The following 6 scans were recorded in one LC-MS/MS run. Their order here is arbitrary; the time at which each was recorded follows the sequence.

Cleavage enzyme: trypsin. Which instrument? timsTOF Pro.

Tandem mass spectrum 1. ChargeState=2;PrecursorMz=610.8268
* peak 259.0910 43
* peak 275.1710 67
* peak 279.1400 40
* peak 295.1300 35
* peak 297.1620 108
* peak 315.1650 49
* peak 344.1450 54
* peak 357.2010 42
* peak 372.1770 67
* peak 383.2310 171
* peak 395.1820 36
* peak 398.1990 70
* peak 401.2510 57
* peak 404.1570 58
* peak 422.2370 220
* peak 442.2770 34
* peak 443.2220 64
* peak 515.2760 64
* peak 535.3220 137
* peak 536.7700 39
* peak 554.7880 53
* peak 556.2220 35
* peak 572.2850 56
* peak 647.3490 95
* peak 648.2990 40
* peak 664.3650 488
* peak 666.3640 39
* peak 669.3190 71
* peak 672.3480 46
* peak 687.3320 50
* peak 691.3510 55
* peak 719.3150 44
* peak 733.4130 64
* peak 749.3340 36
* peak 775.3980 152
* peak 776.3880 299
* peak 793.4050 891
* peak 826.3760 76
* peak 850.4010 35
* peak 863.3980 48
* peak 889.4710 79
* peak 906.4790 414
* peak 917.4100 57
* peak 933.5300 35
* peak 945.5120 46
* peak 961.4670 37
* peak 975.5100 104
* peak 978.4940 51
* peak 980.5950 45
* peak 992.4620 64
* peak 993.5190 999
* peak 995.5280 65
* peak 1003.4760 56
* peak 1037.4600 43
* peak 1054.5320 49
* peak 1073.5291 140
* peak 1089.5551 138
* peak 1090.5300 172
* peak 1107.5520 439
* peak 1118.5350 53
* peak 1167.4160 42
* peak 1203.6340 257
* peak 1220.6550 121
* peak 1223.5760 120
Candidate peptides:
1. LNSLEELFQK: 0.99
Ions assigned: internal EE 259.0910; y2 275.1710; b3 315.1650; internal LEE 372.1770; y3 422.2370; y4 535.3220; y5 664.3650; y6-18 775.3980; y6 793.4050; y7-17 889.4710; y7 906.4790; y8-18 975.5100; y8 993.5190; y9-18 1089.5551; y9-17 1090.5300; y9 1107.5520
RT: 22.1 min

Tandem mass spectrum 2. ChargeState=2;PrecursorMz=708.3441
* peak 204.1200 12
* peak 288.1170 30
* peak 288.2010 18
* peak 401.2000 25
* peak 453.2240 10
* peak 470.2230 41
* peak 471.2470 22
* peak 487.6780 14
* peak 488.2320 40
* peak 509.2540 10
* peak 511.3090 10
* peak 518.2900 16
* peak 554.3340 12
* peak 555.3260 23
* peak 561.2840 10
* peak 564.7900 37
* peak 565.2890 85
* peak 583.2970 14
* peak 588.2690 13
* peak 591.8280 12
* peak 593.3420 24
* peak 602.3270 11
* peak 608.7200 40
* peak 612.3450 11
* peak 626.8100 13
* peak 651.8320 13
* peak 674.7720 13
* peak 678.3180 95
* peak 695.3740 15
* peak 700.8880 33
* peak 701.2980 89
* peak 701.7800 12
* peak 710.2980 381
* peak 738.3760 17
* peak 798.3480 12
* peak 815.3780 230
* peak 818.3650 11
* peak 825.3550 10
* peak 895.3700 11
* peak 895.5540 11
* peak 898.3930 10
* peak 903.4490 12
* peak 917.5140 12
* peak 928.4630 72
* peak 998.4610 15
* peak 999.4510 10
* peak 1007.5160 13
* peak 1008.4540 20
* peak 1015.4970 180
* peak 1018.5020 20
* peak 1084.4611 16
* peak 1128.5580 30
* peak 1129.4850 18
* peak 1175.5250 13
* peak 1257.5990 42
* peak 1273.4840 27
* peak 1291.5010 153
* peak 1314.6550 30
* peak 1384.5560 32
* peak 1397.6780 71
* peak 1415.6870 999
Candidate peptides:
1. TGELSIHC[+57.0215]TELR: 0.99
Ions assigned: b3 288.1170; y2 288.2010; b4 401.2000; b5-18 470.2230; b5 488.2320; y4 518.2900; y9^2 564.7900; y5 678.3180; b7 738.3760; y6-17 798.3480; y6 815.3780; b8 898.3930; y7 928.4630; y8-17 998.4610; b9 999.4510; y8 1015.4970; precursor 1415.6870
RT: 13.1 min

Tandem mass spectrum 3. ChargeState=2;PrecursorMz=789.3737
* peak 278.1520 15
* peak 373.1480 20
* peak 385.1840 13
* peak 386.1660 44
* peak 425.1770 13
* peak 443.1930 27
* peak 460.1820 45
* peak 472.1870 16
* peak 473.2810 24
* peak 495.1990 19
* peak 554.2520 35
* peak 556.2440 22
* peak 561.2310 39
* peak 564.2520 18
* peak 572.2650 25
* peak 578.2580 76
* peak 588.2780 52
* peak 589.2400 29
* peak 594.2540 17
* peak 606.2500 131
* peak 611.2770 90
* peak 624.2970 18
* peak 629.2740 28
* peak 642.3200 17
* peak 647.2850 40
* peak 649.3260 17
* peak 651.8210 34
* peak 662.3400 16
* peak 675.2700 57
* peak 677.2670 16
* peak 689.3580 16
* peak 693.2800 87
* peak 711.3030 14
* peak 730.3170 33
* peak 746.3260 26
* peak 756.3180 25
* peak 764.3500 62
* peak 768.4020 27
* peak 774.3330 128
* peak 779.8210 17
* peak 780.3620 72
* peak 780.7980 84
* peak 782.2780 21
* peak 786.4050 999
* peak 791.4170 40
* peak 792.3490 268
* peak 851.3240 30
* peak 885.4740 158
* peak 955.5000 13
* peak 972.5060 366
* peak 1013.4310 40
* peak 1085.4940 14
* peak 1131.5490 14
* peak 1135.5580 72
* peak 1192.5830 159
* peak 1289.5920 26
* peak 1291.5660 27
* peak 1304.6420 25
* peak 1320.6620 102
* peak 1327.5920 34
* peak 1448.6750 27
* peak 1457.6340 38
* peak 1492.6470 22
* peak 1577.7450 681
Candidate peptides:
1. AGEQGYSVPTDAINR: 0.99
Ions assigned: b4 386.1660; b5-18 425.1770; b5 443.1930; y4 473.2810; a6 578.2580; y11-17^2 588.2780; b6 606.2500; y12-18^2 651.8210; b7-18 675.2700; y6 689.3580; b7 693.2800; a8 764.3500; y7-18 768.4020; b8-18 774.3330; precursor-18^2 780.3620; y7 786.4050; b8 792.3490; y8 885.4740; y9 972.5060; y10 1135.5580; y11 1192.5830; b13 1289.5920; y12 1320.6620; precursor 1577.7450
RT: 14.7 min

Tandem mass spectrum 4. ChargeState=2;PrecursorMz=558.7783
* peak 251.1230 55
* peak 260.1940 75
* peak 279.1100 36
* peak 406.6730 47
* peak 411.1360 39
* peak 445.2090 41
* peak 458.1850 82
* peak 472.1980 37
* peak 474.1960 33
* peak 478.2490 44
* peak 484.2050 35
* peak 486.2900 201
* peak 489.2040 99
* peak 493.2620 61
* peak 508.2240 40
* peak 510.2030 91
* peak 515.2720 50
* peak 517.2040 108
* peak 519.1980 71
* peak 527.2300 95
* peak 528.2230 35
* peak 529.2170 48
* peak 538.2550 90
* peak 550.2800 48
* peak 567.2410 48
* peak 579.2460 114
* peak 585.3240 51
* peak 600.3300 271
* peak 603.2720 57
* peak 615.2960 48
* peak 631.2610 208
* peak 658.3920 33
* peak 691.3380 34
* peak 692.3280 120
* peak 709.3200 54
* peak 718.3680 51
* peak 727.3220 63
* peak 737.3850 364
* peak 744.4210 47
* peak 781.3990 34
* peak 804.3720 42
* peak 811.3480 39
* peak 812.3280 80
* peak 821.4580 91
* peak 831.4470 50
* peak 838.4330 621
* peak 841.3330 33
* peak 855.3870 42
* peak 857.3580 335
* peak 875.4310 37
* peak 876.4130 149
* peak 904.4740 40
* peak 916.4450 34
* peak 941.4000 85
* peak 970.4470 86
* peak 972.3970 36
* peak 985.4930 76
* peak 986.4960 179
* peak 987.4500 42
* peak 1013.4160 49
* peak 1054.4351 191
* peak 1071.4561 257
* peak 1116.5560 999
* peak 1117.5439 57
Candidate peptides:
1. MFTHNPELK: 0.99
Ions assigned: a2 251.1230; y2 260.1940; b2 279.1100; y4 486.2900; y8^2 493.2620; y5 600.3300; b5 631.2610; y6 737.3850; y7 838.4330; b7 857.3580; b8 970.4470; y8 985.4930
RT: 10.3 min

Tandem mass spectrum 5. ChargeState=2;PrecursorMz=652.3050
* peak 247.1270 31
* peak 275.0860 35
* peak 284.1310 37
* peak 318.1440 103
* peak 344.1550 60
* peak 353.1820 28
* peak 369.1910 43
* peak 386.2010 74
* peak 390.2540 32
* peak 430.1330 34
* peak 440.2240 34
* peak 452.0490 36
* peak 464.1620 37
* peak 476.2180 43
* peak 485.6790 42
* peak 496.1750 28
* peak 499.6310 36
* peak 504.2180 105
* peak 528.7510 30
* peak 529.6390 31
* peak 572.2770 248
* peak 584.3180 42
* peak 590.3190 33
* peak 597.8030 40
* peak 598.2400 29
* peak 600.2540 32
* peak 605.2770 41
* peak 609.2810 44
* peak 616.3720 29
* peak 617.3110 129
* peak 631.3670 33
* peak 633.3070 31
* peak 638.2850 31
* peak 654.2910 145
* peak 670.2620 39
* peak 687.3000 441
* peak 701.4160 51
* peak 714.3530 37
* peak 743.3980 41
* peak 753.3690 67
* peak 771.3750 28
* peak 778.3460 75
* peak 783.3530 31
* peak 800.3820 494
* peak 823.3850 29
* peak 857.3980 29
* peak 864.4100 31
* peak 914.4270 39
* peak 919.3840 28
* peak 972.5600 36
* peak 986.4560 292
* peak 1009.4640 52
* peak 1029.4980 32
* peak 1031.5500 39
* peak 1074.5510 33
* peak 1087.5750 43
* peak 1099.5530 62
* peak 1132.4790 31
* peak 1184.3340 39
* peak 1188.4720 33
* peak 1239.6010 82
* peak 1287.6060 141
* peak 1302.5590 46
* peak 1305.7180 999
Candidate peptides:
1. GM[+15.9949]LWIDGEPNR: 0.99
Ions assigned: b3 318.1440; y6^2 344.1550; y3-17 369.1910; b4-64 440.2240; b4 504.2180; y5 572.2770; b5 617.3110; y6-17 670.2620; y6 687.3000; y7-17 783.3530; y7 800.3820; y8 986.4560; y9 1099.5530
RT: 16.7 min

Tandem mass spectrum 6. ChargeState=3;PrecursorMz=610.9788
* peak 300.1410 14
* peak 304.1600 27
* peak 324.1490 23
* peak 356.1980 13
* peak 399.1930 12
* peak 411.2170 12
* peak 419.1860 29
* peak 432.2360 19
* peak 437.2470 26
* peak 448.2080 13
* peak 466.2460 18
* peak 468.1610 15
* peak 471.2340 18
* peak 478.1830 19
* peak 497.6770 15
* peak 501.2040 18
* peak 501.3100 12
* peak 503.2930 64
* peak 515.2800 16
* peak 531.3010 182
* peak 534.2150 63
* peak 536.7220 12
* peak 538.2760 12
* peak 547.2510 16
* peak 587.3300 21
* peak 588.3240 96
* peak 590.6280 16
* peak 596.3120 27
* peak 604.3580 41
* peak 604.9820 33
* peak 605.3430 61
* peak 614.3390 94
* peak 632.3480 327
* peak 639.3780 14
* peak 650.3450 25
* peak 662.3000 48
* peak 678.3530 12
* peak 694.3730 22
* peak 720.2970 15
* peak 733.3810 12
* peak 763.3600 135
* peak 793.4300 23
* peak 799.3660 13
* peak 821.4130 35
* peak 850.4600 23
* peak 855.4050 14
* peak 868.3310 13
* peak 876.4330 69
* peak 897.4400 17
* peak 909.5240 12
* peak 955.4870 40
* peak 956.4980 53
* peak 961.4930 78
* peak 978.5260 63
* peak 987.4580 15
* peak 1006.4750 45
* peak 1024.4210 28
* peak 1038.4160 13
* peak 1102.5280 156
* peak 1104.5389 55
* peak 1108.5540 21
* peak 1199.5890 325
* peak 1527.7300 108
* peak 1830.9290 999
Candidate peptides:
1. RGFAVTPPELTKDDER: 0.99
Ions assigned: y2 304.1600; b7-18^2 356.1980; y3 419.1860; b4 432.2360; b5 531.3010; y4 534.2150; precursor-18^3 604.9820; b6-18 614.3390; b6 632.3480; y5 662.3000; y6 763.3600; y7 876.4330; b9 955.4870; y8-18 987.4580; y9 1102.5280; y10 1199.5890; precursor 1830.9290
RT: 15.3 min